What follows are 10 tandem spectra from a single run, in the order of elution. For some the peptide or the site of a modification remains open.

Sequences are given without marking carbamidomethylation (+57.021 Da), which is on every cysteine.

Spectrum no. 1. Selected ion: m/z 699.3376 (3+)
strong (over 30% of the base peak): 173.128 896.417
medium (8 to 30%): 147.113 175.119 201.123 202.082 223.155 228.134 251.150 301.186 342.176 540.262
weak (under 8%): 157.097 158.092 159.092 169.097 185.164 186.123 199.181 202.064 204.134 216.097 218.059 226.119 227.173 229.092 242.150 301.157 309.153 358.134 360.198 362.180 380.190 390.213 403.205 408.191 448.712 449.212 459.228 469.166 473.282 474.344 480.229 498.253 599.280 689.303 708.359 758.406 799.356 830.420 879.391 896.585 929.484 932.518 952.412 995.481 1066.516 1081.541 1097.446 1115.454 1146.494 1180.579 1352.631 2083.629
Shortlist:
* SLLSNVEGDNAVPMQHNNR via the M+1 peak | 0.90
Share of listed intensity explained: 54%
Fragment matches:
| m/z | ion |
|---|---|
| 158.092 | y1-NH3 |
| 173.128 | a2 |
| 175.119 | y1 |
| 201.123 | b2 |
| 202.082 | internal SN |
| 229.092 | internal NN |
| 358.134 | internal GDNA |
| 403.205 | y3 |
| 448.712 | y7++ |
| 449.212 | y7++ M+1 |
| 498.253 | y8++ |
| 540.262 | y4 |
| 799.356 | y6 |
| 879.391 | y7-NH3 |
| 896.417 | y7 |
| 995.481 | y8 |
| 1066.516 | y9 |
| 1180.579 | y10 |
| 1352.631 | y12 |

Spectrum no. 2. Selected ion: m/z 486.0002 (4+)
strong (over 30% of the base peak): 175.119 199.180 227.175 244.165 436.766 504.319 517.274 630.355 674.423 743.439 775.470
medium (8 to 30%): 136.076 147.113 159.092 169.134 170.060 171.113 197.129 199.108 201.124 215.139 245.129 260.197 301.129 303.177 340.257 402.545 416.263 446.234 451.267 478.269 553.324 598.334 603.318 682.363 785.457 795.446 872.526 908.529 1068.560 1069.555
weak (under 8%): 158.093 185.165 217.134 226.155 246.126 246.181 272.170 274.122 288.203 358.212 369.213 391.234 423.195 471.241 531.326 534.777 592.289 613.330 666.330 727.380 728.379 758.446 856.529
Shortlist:
* KNTDLYHCLLEHLQR via the M+1 peak | 0.85
Share of listed intensity explained: 20%
Fragment matches:
| m/z | ion |
|---|---|
| 136.076 | imm Y |
| 158.093 | y1-NH3 |
| 175.119 | y1 |
| 303.177 | y2 |
| 402.545 | y9+++ |
| 416.263 | y3 |
| 553.324 | y4 |
| 603.318 | y9++ |
| 682.363 | y5 |
| 795.446 | y6 |
| 908.529 | y7 |
| 1068.560 | y8 |
| 1069.555 | y8 M+1 |

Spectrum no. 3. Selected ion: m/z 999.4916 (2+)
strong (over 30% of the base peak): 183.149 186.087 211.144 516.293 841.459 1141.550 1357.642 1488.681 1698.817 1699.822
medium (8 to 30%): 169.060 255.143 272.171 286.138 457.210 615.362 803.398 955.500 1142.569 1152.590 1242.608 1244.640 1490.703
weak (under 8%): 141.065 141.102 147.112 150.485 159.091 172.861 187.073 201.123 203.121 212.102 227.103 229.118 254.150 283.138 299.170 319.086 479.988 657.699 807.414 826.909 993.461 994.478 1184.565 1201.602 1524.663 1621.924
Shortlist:
* ANIPIMDTGENPEVPFPR via the M+1 peak | 0.90
Share of listed intensity explained: 79%
Fragment matches:
| m/z | ion |
|---|---|
| 169.060 | b2-NH3 |
| 183.149 | internal IP-CO |
| 186.087 | b2 |
| 187.073 | internal GE |
| 201.123 | internal EV-CO |
| 211.144 | internal IP |
| 212.102 | internal NP |
| 227.103 | internal PE |
| 229.118 | internal EV |
| 255.143 | y2-NH3 |
| 272.171 | y2 |
| 299.170 | b3 |
| 457.210 | internal PIMD |
| 516.293 | y4 |
| 615.362 | y5 |
| 841.459 | y7 |
| 955.500 | y8 |
| 1141.550 | y10 |
| 1242.608 | y11 |
| 1357.642 | y12 |
| 1488.681 | y13 |
| 1698.817 | y15 |
| 1699.822 | y15 M+1 |

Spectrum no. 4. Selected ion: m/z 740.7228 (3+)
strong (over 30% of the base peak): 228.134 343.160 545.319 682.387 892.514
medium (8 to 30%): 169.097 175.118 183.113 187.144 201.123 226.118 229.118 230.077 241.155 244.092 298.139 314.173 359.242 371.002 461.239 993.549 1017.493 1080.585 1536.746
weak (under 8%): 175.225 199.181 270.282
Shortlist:
* GAVVDQLGGDLNSTPLHWAIR via the M+1 peak | 0.85
Share of listed intensity explained: 75%
Fragment matches:
| m/z | ion |
|---|---|
| 175.118 | y1 |
| 201.123 | internal DL-CO |
| 228.134 | b3 |
| 229.118 | internal DL |
| 230.077 | internal GGD |
| 244.092 | internal DQ |
| 314.173 | internal VVD |
| 343.160 | internal VDQ |
| 359.242 | y3 |
| 545.319 | y4 |
| 682.387 | y5 |
| 892.514 | y7 |
| 993.549 | y8 |
| 1080.585 | y9 |

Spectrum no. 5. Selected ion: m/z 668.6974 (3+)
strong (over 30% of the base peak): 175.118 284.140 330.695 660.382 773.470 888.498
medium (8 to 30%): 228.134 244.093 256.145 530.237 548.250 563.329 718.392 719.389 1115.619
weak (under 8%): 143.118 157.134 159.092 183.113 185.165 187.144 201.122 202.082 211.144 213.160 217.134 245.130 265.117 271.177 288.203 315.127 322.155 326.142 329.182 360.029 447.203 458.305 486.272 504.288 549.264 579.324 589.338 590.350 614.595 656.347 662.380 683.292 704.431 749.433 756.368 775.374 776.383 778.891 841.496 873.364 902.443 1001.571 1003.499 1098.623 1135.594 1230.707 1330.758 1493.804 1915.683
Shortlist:
* GAVPWYTINLDLPPYKR via the M+1 peak | 0.90
Share of listed intensity explained: 64%
Fragment matches:
| m/z | ion |
|---|---|
| 159.092 | imm W |
| 175.118 | y1 |
| 211.144 | internal LP |
| 228.134 | b3 |
| 256.145 | internal PW-CO |
| 265.117 | internal YT |
| 284.140 | internal PW |
| 329.182 | internal TIN |
| 330.695 | y5++ |
| 447.203 | internal PWY |
| 486.272 | internal PPYK |
| 548.250 | internal PWYT |
| 563.329 | y4 |
| 660.382 | y5 |
| 773.470 | y6 |
| 775.374 | b7 |
| 776.383 | b7 M+1 |
| 888.498 | y7 |
| 1001.571 | y8 |
| 1115.619 | y9 |

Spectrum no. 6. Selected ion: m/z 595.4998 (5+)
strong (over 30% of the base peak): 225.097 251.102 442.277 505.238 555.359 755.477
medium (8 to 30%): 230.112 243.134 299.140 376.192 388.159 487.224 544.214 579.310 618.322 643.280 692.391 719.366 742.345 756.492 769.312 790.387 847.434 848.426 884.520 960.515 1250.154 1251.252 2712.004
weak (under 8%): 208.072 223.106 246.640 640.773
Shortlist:
* DYSHYYTTIQDLRDKILGATIENSR via the M+1 peak | 0.85
Share of listed intensity explained: 35%
Fragment matches:
| m/z | ion |
|---|---|
| 230.112 | internal GAT |
| 251.102 | a2 |
| 376.192 | y3 |
| 487.224 | y4-H2O |
| 505.238 | y4 |
| 618.322 | y5 |
| 719.366 | y6 |
| 847.434 | y8 |
| 960.515 | y9 |

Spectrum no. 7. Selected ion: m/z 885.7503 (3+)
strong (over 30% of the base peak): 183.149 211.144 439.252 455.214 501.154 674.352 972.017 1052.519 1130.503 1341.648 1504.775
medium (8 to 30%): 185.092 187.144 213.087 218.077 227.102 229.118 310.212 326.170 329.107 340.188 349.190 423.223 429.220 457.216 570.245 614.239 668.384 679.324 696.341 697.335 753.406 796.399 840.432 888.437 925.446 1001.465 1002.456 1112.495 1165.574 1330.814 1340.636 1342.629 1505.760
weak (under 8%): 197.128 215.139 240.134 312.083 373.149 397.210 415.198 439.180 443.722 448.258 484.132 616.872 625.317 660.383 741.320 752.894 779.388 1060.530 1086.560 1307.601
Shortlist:
* VWGNVGTVEWADPIEDPDPEVMAK via the M+1 peak | 0.85
* VWGN(+0.98)VGTVEWADPIEDPDPEVMAK | 0.05
Share of listed intensity explained: 39%
Fragment matches (first sequence):
| m/z | ion |
|---|---|
| 326.170 | internal DPI |
| 340.188 | internal PIE |
| 349.190 | y3 |
| 373.149 | internal WAD |
| 397.210 | internal ADPI |
| 415.198 | internal VEW |
| 439.180 | internal PDPE |
| 443.722 | y8++ |
| 448.258 | y4 |
| 455.214 | internal DPIE |
| 457.216 | b4 |
| 674.352 | y6 |
| 696.341 | b7-H2O |
| 697.335 | b7-NH3 |
| 796.399 | b8-NH3 |
| 925.446 | b9-NH3 |
| 1001.465 | y9 |
| 1112.495 | y10-H2O |
| 1130.503 | y10 |
| 1340.636 | y12 |
| 1341.648 | y12 M+1 |

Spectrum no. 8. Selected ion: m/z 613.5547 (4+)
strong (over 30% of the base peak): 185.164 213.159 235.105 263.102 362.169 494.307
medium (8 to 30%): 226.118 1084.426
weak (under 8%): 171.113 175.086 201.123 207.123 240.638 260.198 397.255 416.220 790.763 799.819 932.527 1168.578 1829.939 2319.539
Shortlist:
* DFVLVPQMSQHMEDWIPHLK via the M+1 peak | 0.90
Share of listed intensity explained: 84%
Fragment matches:
| m/z | ion |
|---|---|
| 185.164 | internal VL-CO |
| 213.159 | internal VL |
| 226.118 | internal PQ |
| 235.105 | a2 |
| 260.198 | y2 |
| 263.102 | b2 |
| 362.169 | b3 |
| 397.255 | y3 |
| 494.307 | y4 |
| 1168.578 | y9 |

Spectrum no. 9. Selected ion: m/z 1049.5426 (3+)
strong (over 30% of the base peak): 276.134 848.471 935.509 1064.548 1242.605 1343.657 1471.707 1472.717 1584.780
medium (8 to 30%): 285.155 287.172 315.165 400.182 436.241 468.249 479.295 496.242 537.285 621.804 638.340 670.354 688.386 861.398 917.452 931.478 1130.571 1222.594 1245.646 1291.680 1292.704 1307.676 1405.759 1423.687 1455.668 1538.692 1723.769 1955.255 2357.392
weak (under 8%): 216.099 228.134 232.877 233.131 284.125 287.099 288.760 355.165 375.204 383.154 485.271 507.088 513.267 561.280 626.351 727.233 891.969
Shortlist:
* GSAVYAIFLHWPEN(+0.98)GVLNLESPITTSTTK | 0.55
* GSAVYAIFLHWPENGVLNLESPITTSTTK via the M+1 peak | 0.30
* GSAVYAIFLHWPENGVLN(+0.98)LESPITTSTTK | 0.05
Fragment matches (first sequence):
| m/z | ion |
|---|---|
| 216.099 | b3 |
| 287.172 | a4 |
| 315.165 | b4 |
| 436.241 | y4 |
| 468.249 | y9++ |
| 537.285 | y5 |
| 638.340 | y6 |
| 848.471 | y8 |
| 935.509 | y9 |
| 1064.548 | y10 |
| 1245.646 | b11 |
| 1291.680 | y12 |

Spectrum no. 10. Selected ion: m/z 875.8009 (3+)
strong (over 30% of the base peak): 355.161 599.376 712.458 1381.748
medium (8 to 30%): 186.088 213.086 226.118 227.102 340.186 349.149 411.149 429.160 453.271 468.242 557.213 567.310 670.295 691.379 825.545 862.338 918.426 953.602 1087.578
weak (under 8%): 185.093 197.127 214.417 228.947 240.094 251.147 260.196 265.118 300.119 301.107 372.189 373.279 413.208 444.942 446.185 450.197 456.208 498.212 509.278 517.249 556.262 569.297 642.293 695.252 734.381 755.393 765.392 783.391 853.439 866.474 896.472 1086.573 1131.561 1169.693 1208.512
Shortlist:
* NAYTPQEIVGGIPDSEQLLPELLK via the M+1 peak | 0.90
Share of listed intensity explained: 69%
Fragment matches:
| m/z | ion |
|---|---|
| 185.093 | internal PD-CO |
| 186.088 | b2 |
| 213.086 | internal PD |
| 226.118 | internal PQ |
| 227.102 | internal PE |
| 260.196 | y2 |
| 265.118 | internal YT |
| 300.119 | internal PDS |
| 340.186 | internal LPE |
| 349.149 | b3 |
| 355.161 | internal PQE |
| 373.279 | y3 |
| 429.160 | internal PDSE |
| 450.197 | b4 |
| 453.271 | internal LLPE |
| 456.208 | internal TPQE |
| 468.242 | internal PQEI |
| 567.310 | internal PQEIV |
| 599.376 | y5 |
| 691.379 | y12++ |
| 712.458 | y6 |
| 825.545 | y7 |
| 953.602 | y8 |
| 1381.748 | y12 |

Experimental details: The analysed material came from Homo sapiens. Sample details: material: colon mucosa biopsy; clinical group: rheumatoid arthritis, gastrointestinal healthy; method: label-free LC-MS/MS, Q Exactive Plus, positive DDA. The proteins had been digested by trypsin. The data were collected using HCD fragmentation.